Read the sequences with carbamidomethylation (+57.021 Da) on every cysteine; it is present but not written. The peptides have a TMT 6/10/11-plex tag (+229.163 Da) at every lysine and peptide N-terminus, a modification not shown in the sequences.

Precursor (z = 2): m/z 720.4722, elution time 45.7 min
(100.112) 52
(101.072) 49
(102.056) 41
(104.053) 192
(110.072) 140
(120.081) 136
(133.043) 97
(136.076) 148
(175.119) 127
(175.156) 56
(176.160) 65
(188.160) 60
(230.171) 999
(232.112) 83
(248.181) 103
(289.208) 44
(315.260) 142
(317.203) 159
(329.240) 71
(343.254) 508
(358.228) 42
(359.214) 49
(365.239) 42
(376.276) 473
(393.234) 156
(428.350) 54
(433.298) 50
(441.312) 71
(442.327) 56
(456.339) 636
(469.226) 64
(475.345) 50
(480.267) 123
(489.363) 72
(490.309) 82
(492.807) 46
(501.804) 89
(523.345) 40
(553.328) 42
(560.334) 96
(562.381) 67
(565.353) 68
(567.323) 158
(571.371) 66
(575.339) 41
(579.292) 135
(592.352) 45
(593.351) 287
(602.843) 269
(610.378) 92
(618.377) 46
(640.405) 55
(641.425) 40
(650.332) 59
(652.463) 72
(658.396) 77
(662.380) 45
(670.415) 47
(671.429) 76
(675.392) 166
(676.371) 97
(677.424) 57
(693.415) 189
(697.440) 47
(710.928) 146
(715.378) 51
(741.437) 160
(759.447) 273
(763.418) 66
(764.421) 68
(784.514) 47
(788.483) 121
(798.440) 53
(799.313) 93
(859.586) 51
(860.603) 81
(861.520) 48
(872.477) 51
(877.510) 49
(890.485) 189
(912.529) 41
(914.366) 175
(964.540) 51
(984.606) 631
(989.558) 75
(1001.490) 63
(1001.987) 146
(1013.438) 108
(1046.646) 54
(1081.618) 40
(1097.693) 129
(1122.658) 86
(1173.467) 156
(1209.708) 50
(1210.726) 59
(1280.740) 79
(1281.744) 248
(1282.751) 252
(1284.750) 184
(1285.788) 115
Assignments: imm Q (101.07), tag ion (230.17), a1 (315.26), b1 (343.25), y1 (376.28), y2 (433.30), b2 (456.34), y8²⁺ (492.81), y4 (618.38), b4 (652.46), y6 (788.48), y8 (984.61), y9 (1097.69)
Best match: IIPVIGQGGK [firm, 99%]
PTMs: only the fixed ones
Molecular formula: C61[13C]8H120N14[15N]2O16
Calculated monoisotopic mass: 1438.9277 Da
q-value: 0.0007
Protein's organism: Rattus norvegicus
Order taken from the database: P3-V4, I5-G6, Q7-G8
Another precursor seems to contribute: VLESTMVCVDNSEYMR/3 at m/z 721.34, with y1 (175.12), b2 (442.33), y3 (469.23), b4 (658.40), b5 (759.45), b6 (890.49), y7 (914.37), b7 (989.56), y8 (1013.44), y9 (1173.47)

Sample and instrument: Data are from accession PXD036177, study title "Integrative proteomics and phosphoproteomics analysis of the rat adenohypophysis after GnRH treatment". The biological source of the sample is Rattus norvegicus. Sample conditions: material: adenohypophysis; multiplexed conditions: negative control and GnRH (gonadorelin) treated. Proteins were proteolysed with trypsin. Spectra were acquired by HCD fragmentation; the instrument was Q Exactive HF.